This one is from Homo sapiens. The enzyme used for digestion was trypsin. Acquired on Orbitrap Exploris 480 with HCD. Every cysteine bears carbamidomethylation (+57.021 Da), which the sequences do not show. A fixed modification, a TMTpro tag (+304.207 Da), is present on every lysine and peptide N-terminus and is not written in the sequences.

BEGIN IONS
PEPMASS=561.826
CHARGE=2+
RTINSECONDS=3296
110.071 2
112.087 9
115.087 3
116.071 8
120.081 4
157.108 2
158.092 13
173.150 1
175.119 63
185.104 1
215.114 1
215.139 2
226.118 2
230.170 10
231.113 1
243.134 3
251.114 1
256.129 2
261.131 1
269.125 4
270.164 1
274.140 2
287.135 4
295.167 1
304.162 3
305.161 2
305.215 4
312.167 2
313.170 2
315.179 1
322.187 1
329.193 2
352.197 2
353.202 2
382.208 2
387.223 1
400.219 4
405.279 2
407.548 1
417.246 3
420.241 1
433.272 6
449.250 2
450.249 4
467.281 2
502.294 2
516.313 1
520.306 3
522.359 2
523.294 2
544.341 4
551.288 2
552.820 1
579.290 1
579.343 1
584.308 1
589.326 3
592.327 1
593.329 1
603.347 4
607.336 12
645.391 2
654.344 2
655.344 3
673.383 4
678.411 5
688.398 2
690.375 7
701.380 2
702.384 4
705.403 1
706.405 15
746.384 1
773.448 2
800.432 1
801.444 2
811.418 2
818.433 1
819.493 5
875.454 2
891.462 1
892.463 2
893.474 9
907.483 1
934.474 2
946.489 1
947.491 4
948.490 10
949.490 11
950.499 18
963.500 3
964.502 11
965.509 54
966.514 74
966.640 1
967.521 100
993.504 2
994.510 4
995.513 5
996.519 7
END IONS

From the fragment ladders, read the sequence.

For precursor m/z 561.826 and charge 2+: neutral mass 1121.637 Da.

y ions, from the C-terminus, starting at water plus a proton (19.018):
y1 175.119: +156.101 = R
y2 304.162: +129.043 = E
y3 417.246: +113.084 = L/I
y4 516.313: +99.067 = V
y5 603.347: +87.034 = S
y6 690.375: +87.028 = S
Delta (MH+ - last y): 432.27 = Q with the terminal +304.21

b series read N-terminus first; origin at a proton (1.007):
b1 433.272: +432.265 = Q with the terminal +304.21
b2 520.306: +87.034 = S
b3 607.336: +87.030 = S
b4 706.405: +99.069 = V
b5 819.493: +113.088 = L/I
The last b ion falls 285.14 short of MH+ minus water, which corresponds to perhaps E + R, or V + W (order unknown)

Sequence matched: QSSVLER (theoretical mass 1121.637 Da). The steps do not tell L from I, so the letters chosen there are not shown by the ladders.

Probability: 0.99
Fragment matches:
175.119 y1
706.405 b4
158.092 y1-NH3
607.336 b3
112.087 immonium R-NH3
690.375 y6
433.272 b1
678.411 a4
819.493 b5
305.215 whole tag
603.347 y5
287.135 y2-NH3
400.219 y3-NH3
417.246 y3
520.306 b2
589.326 b3-H2O
304.162 y2
688.398 b4-H2O
274.140 internal SSV
502.294 b2-H2O
157.108 y1-H2O
405.279 a1
256.129 internal SSV-H2O
516.313 y4
552.820 prec-H2O²⁺
387.223 internal SSVL
579.343 a3